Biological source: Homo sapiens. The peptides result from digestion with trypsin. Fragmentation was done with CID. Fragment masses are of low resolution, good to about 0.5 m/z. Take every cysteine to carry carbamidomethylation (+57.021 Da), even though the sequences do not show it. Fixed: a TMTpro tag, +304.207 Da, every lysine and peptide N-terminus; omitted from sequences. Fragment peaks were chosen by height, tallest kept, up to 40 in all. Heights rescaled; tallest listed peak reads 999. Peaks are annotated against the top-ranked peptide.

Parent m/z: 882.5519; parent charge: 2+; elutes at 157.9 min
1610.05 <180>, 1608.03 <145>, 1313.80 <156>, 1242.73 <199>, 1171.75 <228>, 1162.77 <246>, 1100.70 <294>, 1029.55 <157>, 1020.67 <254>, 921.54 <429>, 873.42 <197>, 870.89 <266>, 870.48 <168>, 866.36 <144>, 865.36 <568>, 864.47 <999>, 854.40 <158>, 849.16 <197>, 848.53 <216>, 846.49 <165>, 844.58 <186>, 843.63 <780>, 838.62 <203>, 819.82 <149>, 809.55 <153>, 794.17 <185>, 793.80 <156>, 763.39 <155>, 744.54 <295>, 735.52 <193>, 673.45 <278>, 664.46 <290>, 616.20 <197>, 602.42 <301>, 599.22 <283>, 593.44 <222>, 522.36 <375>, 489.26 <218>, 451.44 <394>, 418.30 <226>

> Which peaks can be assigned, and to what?
y1 = 451.44, y2 = 522.36, y3 = 593.44, y4 = 664.46, y5 = 735.52, y6 = 921.54, y7 = 1020.67, y9 = 1162.77, b1 = 418.30, b2 = 489.26, b3 = 602.42, b4 = 673.45, b5 = 744.54, b6 = 843.63, b7 = 1029.55, b8 = 1100.70, b9 = 1171.75, b10 = 1242.73, b11 = 1313.80, precursor-H2O++ = 873.42, b6 13C = 844.58

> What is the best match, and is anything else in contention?
LAIAAVWAAAAK, probability 0.99

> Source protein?
tRNA (32-2'-O)-methyltransferase regulator THADA (THADA, Q6YHU6), residues 1522 to 1533.

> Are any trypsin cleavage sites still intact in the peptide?
No missed cleavages.

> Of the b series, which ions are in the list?
b1, b2, b3, b4, b5, b6, b7, b8, b9, b10 and b11.

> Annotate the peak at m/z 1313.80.
The signal at m/z 1313.80 is annotated b11: the first 11 residues (LAIAAVWAAAA), charge 1+.